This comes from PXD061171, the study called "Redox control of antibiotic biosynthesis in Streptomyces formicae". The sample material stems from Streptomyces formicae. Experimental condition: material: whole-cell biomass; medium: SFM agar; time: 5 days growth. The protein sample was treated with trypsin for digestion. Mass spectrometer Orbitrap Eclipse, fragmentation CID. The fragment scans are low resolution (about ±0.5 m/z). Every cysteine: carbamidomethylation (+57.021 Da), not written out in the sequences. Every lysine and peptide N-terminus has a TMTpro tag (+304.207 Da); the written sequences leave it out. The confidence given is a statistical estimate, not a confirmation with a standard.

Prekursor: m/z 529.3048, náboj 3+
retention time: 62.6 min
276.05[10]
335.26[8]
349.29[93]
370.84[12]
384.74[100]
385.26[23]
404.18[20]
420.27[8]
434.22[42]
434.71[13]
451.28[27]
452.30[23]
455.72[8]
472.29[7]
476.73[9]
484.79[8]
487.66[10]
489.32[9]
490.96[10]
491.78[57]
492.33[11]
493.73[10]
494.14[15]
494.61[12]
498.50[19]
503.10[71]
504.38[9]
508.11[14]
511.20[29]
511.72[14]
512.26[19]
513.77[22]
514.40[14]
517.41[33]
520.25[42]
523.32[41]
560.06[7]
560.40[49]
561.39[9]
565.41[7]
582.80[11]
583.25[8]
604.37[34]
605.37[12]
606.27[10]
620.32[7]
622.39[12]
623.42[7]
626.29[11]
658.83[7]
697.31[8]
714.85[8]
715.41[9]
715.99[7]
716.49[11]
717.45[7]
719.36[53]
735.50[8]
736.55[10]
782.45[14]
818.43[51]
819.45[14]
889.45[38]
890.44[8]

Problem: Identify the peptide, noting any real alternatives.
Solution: AIAHAVDSLGTAR (high)

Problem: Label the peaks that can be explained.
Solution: 349.29 b4(2+) | 384.74 b5(2+) | 404.18 y4 | 434.22 b6(2+) | 489.32 b2 | 491.78 b7(2+) | 513.77 y10(2+) | 517.41 y5 | 523.32 precursor-H2O(3+) | 560.40 b3 | 561.39 b3+i | 582.80 b9-H2O(2+) | 604.37 y6 | 605.37 y6+i | 620.32 b10(2+) | 719.36 y7 | 818.43 y8 | 819.45 y8+i | 889.45 y9 | 890.44 y9+i

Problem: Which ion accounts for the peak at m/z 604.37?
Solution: The signal at m/z 604.37 is annotated y6: the last 6 residues (SLGTAR), charge 1+.

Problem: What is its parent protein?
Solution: 4-nitrophenylphosphatase (KY5_1691c, A0A291Q4T3), residues 45 to 57.

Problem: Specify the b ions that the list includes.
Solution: b2, b3, b4, b5, b6, b7 and b10.

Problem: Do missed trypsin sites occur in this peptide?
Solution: No, none.